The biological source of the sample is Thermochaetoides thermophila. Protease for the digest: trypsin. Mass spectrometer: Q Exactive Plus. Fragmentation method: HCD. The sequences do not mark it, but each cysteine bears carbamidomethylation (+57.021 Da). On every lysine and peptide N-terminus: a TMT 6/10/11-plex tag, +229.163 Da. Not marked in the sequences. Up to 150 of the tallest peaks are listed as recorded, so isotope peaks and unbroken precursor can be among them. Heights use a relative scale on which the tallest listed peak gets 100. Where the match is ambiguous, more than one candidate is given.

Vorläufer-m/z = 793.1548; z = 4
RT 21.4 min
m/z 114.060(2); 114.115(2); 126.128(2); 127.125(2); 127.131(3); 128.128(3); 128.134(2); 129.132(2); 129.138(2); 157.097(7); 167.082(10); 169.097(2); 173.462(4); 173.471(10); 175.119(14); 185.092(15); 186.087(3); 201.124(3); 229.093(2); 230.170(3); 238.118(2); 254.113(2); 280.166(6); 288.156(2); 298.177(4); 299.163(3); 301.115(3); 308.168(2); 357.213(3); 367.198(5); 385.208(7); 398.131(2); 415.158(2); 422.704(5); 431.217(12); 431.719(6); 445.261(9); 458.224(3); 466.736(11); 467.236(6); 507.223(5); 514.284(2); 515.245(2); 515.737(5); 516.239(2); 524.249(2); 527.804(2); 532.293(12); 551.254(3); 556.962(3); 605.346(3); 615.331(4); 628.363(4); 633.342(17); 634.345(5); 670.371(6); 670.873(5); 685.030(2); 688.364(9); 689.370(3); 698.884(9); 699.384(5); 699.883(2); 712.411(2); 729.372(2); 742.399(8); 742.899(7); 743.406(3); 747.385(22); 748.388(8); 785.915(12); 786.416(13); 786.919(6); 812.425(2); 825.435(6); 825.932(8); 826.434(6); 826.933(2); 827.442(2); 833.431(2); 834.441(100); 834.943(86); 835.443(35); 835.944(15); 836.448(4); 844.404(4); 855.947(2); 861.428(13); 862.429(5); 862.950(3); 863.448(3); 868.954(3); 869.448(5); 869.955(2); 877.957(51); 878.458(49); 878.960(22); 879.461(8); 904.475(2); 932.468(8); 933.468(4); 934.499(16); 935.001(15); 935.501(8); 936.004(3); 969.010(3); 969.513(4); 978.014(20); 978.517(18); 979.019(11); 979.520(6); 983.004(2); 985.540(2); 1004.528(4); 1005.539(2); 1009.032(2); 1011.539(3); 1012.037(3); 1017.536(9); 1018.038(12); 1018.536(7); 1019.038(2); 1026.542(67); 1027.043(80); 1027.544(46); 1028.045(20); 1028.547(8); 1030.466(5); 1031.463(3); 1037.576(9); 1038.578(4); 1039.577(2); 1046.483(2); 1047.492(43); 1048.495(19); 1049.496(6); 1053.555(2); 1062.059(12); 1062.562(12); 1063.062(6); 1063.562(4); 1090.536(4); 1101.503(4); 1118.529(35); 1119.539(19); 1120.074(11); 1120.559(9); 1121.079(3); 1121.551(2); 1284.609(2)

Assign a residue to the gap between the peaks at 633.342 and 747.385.
Spacing 114.043 -> asparagine (N), residue mass 114.043.

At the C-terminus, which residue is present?
Arginine, symbol R.

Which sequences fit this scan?
TNSTNNADAPSLSPSSGPSTPLRPSSIER - 99%

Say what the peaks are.
175.119 is y1, 688.364 is y6, 527.804 is y9^2+, 670.371 is y12^2+, 698.884 is y13^2+, 742.399 is y14^2+, 785.915 is y15^2+, 834.441 is y16^2+, 877.957 is y17^2+, 934.499 is y18^2+, 978.014 is y19^2+, 1026.542 is y20^2+, 1062.059 is y21^2+, 445.261 is b2, 532.293 is b3, 633.342 is b4, 747.385 is b5, 861.428 is b6, 932.468 is b7, 1047.492 is b8, 1118.529 is b9, 1037.576 is y9-17, 825.435 is y16-18^2+, 825.932 is y16-17^2+, 868.954 is y17-18^2+, 869.448 is y17-17^2+, 969.010 is y19-18^2+, 1017.536 is y20-18^2+, 514.284 is b3-18, 615.331 is b4-18, 729.372 is b5-18, 844.404 is b6-17, 1030.466 is b8-17, 1101.503 is b9-17, 1284.609 is b11-18, 605.346 is a4, 833.431 is a6, 904.475 is a7, 1090.536 is a9, 157.097 is internal PS-28, 167.082 is internal PS-18, 169.097 is internal AP, 185.092 is internal PS, 186.087 is internal NA, 201.124 is internal SL, 229.093 is internal NN, 280.166 is internal PSL-18, 288.156 is internal SLS, 298.177 is internal PSL, 301.115 is internal NAD, 385.208 is internal PSLS, 415.158 is internal NNAD, 230.170 is whole tag, 126.128 is reporter ion, 127.125 is reporter ion, 127.131 is reporter ion, 128.128 is reporter ion, 128.134 is reporter ion, 129.132 is reporter ion, 129.138 is reporter ion, 634.345 is b4 isotope, 670.873 is y12^2+ isotope, 689.370 is y6 isotope, 699.384 is y13^2+ isotope, 699.883 is y13^2+ 2nd isotope, 742.899 is y14^2+ isotope, 743.406 is y14^2+ 2nd isotope, 748.388 is b5 isotope, 786.416 is y15^2+ isotope, 786.919 is y15^2+ 2nd isotope, 826.434 is y16-17^2+ isotope, 826.933 is y16-17^2+ 2nd isotope, 827.442 is y16-17^2+ 3rd isotope, 834.943 is y16^2+ isotope, 835.443 is y16^2+ 2nd isotope, 835.944 is y16^2+ 3rd isotope, 862.429 is b6 isotope, 869.955 is y17-17^2+ isotope, 878.458 is y17^2+ isotope, 878.960 is y17^2+ 2nd isotope, 879.461 is y17^2+ 3rd isotope, 933.468 is b7 isotope, 935.001 is y18^2+ isotope, 935.501 is y18^2+ 2nd isotope, 936.004 is y18^2+ 3rd isotope, 969.513 is y19-18^2+ isotope, 978.517 is y19^2+ isotope, 979.019 is y19^2+ 2nd isotope, 979.520 is y19^2+ 3rd isotope, 1018.038 is y20-18^2+ isotope, 1018.536 is y20-18^2+ 2nd isotope, 1019.038 is y20-18^2+ 3rd isotope, 1027.043 is y20^2+ isotope, 1027.544 is y20^2+ 2nd isotope, 1028.045 is y20^2+ 3rd isotope, 1031.463 is b8-17 isotope, 1038.578 is y9-17 isotope, 1039.577 is y9-17 2nd isotope, 1048.495 is b8 isotope, 1049.496 is b8 2nd isotope, 1062.562 is y21^2+ isotope, 1063.062 is y21^2+ 2nd isotope, 1063.562 is y21^2+ 3rd isotope, 1119.539 is b9 isotope

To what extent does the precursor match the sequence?
Calculation gives m/z 793.1535, hence an error of +1.6 ppm.

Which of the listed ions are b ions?
b2, b3, b4, b5, b6, b7, b8 and b9.

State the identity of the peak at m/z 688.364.
The ion y6 gives the peak at m/z 688.364; it corresponds to the last 6 residues (PSSIER), charge 1+.